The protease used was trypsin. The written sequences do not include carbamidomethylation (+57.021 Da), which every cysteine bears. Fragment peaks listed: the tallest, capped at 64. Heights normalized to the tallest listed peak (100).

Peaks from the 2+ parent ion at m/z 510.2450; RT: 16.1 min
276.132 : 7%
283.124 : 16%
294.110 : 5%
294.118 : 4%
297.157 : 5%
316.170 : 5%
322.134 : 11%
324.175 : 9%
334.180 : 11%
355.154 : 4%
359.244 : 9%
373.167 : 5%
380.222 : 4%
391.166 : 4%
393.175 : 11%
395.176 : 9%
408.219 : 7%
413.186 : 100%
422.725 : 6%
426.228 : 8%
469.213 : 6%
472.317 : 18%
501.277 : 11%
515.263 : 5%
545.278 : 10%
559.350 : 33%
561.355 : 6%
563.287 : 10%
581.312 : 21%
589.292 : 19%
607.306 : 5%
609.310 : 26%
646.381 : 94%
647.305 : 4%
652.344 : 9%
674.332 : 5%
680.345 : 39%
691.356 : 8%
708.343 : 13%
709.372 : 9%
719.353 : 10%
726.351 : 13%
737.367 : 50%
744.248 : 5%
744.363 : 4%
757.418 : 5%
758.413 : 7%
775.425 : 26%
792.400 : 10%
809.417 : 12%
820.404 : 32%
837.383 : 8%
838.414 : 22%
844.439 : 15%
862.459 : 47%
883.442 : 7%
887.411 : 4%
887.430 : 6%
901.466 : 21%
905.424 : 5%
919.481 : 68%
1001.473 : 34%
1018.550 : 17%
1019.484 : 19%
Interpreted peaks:
| m/z | ion |
|---|---|
| 283.124 | y2+ +TY |
| 607.306 | y6+ |
| 744.363 | y7+ +H |
| 276.132 | b2+ +FQ |
| 413.186 | b3+ +H |
| 609.310 | b5+ +PV |
| 680.345 | b6+ +A |
| 737.367 | b7+ +G |
| 838.414 | b8+ +T |
| 322.134 | y3-H2O+ |
| 393.175 | y4-H2O+ |
| 589.292 | y6-H2O+ |
| 726.351 | y7-H2O+ |
| 395.176 | b3-H2O+ |
| 719.353 | b7-H2O+ |
| 820.404 | b8-H2O+ |
| 581.312 | a5+ |
| 709.372 | a7+ |
| 1019.484 | precursor+ |
| 426.228 | int PVAGT |
Peptide call: FQHPVAGTY
Probability correct: 0.99
PTMs: none | Monoisotopic mass: 1018.4872 Da | Error: -11.5 ppm | Neutral mass: 1018.475 Da | Cleavage: one end was not made by the enzyme | Order taken from the database: F1-Q2, P4-V5